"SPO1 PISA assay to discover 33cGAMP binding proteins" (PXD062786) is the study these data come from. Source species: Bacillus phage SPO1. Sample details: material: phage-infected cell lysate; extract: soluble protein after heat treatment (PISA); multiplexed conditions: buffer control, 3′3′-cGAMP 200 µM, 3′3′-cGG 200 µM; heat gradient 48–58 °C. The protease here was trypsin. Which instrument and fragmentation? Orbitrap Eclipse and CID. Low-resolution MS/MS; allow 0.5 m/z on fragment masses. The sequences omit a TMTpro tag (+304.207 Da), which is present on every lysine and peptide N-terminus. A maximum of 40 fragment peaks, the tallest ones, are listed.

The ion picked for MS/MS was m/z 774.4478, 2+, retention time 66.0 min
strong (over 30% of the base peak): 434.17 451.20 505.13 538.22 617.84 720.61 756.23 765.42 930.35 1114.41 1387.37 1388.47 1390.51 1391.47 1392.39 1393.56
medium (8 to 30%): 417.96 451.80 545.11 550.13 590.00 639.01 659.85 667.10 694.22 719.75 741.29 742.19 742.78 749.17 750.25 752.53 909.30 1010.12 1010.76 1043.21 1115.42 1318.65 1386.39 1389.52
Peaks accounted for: {"434.17": "b1", "451.20": "y1", "505.13": "b2", "538.22": "y2", "750.25": "y4-NH3", "765.42": "p-H2O++", "909.30": "b5", "930.35": "y5", "1114.41": "y7", "1115.42": "y7 iso1"}
Top candidate: EAIYQTSK (very strong)
Mods: only the fixed ones; Formula: C57[13C]14H116N12[15N]4O21; Calculated monoisotopic mass: 1546.8852 Da; Mass error: -2.7 ppm; Share of listed intensity explained: 36%; Observed mass: 1546.881 Da; Order taken from the database: Y4-Q5